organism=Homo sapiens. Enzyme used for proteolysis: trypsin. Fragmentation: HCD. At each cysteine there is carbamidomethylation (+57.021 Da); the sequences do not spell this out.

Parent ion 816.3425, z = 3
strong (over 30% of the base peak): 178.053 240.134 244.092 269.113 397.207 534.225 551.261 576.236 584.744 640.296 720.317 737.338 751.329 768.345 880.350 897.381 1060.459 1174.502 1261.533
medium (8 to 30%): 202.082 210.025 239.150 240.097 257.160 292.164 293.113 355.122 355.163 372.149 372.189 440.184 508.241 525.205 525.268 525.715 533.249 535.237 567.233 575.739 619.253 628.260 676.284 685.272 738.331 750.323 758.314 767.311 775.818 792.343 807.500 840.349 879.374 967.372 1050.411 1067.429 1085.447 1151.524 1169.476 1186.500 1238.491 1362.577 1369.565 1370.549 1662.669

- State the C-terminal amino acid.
  It is serine (S).

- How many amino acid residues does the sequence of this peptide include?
  Residues: 20.

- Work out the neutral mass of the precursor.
  From (m/z − 1.00728) × 3 we get 2446.006 Da.

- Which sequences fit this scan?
  QDGHLWCSTTSNYEQDQKYS (confident)

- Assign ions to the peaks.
  202.082 int SN
244.092 b2
257.160 int QK
269.113 y2
292.164 int KY
293.113 int YE
372.149 int QDQ
372.189 int DQK
397.207 y3
440.184 b7-H2O^2
508.241 y4-NH3
525.268 y4
533.249 b5-H2O
534.225 b5-NH3
551.261 b5
584.744 b10-H2O^2
628.260 b11-H2O^2
640.296 y5
720.317 b6-NH3
737.338 b6
751.329 y6-NH3
767.311 b13-NH3^2
768.345 y6
775.818 b13^2
840.349 b14^2
880.350 b7-NH3
897.381 b7
967.372 b8-NH3
1060.459 y8
1067.429 b9-H2O
1085.447 b9
1169.476 b10-NH3
1174.502 y9
1186.500 b10
1261.533 y10
1362.577 y11
1369.565 b12-H2O
1370.549 b12-NH3
1662.669 b14-NH3

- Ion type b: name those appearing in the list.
  b2, b5, b6, b7, b9, b10, b13 and b14.

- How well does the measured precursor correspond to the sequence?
  The calculated m/z equals 816.3450; accordingly, the error equals -3.1 ppm.